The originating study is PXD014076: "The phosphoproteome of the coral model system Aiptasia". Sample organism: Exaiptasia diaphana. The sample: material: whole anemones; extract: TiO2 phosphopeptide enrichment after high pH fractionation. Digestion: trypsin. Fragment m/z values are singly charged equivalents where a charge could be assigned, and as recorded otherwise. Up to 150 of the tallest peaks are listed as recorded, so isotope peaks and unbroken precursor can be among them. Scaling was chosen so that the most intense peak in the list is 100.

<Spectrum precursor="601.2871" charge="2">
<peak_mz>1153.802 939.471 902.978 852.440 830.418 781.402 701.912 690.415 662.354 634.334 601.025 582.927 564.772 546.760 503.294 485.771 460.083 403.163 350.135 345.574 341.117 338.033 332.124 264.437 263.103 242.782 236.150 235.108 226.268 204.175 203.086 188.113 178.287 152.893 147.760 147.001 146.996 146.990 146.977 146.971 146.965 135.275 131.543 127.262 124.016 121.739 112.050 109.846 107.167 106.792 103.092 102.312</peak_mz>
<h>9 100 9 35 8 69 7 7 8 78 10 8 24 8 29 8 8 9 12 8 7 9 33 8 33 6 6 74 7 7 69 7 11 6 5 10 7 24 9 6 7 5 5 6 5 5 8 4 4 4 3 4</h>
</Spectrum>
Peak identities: {"939.47": "y9", "634.33": "y6", "235.11": "a2", "781.40": "y7", "203.09": "int MA", "852.44": "y8", "263.10": "b2", "332.12": "b3-H2O", "503.29": "y5", "350.14": "b3", "403.16": "b4-H2O"}
Rank 1: DFSAFMASGIR, probability 99%
Modified residues: none | Chemical formula: C53H80N14O16S | Calculated mass: 1200.5597 Da | Precursor error: -0.1 ppm | Intensity explained: 63% | Backbone bonds with an ion: 5 of 10 | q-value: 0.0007 | Protein: Profilin (A0A913XEW5) | Protein positions: 64-74 | Protein's organism: Exaiptasia diaphana | Neutral mass: 1200.560 Da